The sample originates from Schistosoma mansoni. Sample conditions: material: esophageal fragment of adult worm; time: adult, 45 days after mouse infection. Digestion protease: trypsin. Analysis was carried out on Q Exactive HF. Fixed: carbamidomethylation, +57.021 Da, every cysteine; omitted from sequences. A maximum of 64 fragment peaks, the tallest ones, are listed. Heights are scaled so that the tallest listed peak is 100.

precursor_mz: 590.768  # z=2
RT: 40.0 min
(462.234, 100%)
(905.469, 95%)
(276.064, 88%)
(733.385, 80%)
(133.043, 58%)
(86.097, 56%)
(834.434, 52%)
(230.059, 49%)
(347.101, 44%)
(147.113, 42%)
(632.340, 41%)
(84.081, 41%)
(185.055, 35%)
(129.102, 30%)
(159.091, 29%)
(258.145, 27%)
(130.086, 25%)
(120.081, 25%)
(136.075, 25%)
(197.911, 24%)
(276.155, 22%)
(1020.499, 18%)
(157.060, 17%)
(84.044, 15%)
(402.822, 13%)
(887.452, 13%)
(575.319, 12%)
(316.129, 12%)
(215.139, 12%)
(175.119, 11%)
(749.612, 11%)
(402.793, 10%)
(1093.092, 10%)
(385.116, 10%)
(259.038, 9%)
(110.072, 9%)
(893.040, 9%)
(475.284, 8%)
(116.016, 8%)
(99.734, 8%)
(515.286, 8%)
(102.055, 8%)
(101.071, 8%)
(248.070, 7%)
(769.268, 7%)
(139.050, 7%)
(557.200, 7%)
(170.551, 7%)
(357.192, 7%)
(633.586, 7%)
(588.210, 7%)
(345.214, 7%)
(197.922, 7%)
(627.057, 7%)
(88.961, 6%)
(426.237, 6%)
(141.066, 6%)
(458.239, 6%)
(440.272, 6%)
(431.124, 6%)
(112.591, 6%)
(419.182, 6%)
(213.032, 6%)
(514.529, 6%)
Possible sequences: {"CDATTGIWEK": "99%"}
Modified residues: only the fixed ones; Monoisotopic mass: 1179.5230 Da; Cleavages seen: 9 of 9; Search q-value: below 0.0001; Measured neutral mass: 1179.521 Da; Order not shown by the fragments: none
What each peak is: {"84.044": "imm(E-18)", "84.081": "imm(K-17)", "86.097": "imm(L/I)", "102.055": "imm(E)", "129.102": "y(1)-18", "130.086": "y(1)-17", "133.043": "a(1)", "147.113": "y(1)", "159.091": "imm(W)", "248.070": "a(2)", "258.145": "y(2)-18", "276.064": "b(2)", "276.155": "y(2)", "316.129": "WE internal", "347.101": "b(3)", "357.192": "GIW internal", "458.239": "TGIW internal", "462.234": "y(3)", "575.319": "y(4)", "588.210": "b(6)-18", "632.340": "y(5)", "733.385": "y(6)", "834.434": "y(7)", "905.469": "y(8)", "1020.499": "y(9)"}